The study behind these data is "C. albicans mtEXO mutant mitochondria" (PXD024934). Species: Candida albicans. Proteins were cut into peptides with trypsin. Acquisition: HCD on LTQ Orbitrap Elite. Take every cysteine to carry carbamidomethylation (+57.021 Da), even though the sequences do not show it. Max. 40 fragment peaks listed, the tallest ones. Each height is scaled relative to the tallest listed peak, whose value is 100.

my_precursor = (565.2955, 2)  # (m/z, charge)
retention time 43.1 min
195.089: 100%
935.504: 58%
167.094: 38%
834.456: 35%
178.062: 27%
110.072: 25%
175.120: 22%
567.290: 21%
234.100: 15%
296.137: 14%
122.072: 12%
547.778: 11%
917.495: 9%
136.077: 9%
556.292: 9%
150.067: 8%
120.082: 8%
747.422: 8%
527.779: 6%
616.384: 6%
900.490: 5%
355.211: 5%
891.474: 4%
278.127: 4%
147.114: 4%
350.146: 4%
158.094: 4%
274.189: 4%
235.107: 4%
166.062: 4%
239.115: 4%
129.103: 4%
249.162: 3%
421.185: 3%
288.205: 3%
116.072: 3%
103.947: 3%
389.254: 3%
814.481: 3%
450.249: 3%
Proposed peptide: GHTSMNLTLR, 99%
Chemical formula: C46H80N16O15S; Mass error: +4.8 ppm; Share of listed intensity explained: 68%; Bond coverage: 7 of 9; Protein match: Isocitrate dehydrogenase [NAD] subunit 2, mitochondrial (IDH2, A0A1D8PGS5); Organism: Candida albicans; Residues the ladder does not order: G1-H2, N6-L7
Fragment ions: y1 at 175.120 | y2 at 288.205 | y3 at 389.254 | y5 at 616.384 | y6 at 747.422 | y7 at 834.456 | y8 at 935.504 | b2 at 195.089 | b3 at 296.137 | y1-NH3 at 158.094 | y8-H2O at 917.495 | y9-H2O 2+ at 527.779 | b3-H2O at 278.127 | a2 at 167.094 | p-H2O 2+ at 556.292 | int(HT) at 239.115 | imm(H) at 110.072